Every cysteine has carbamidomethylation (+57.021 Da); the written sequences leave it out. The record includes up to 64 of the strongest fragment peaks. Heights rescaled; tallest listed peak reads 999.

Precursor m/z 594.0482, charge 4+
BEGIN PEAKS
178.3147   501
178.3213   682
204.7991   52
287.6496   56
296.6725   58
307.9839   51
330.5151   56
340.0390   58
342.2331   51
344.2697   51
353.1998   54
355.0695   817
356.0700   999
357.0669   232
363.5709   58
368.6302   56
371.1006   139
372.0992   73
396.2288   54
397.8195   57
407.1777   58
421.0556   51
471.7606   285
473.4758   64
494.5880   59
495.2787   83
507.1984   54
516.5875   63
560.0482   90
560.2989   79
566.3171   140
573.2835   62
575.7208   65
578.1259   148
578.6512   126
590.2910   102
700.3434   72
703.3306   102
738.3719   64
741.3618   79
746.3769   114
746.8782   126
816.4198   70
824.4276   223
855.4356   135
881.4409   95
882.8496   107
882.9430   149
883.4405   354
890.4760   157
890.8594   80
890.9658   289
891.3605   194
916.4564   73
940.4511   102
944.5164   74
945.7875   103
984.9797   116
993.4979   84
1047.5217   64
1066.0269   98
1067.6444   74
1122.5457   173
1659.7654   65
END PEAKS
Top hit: MKEHAERFETEIVFDHINK (highly likely, 90%)
Precursor error: +2.3 ppm | Cleavages seen: 8 of 18 | Neutral mass: 2372.164 Da
Explained peaks: z4+ = 495.28 | c11++ = 703.33 | z12++ = 738.37 | y12++ = 746.38 | y12++ M+1 = 746.88 | z13++ = 816.42 | y13++ = 824.43 | y7-NH3+ = 855.44 | c14++ = 882.94 | z15++ = 916.46 | c15++ = 940.45 | z16++ = 984.98 | c18++ = 1122.55

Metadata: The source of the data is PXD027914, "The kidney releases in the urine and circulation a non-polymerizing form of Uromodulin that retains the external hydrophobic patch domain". The study asks whether a non-polymerizing form of uromodulin that keeps the external hydrophobic patch (THP+EHP) exists in urine and serum. Uromodulin was immunoprecipitated from human urine (after removing polymerizing THP) or from serum and digested with trypsin or chymotrypsin to map its C terminus by LC-MS/MS with different fragmentation modes. The sample: organism: Homo sapiens; method: Orbitrap Fusion Lumos, trypsin digest, EThcD. enzyme=trypsin. Ion dissociation was performed by EThcD.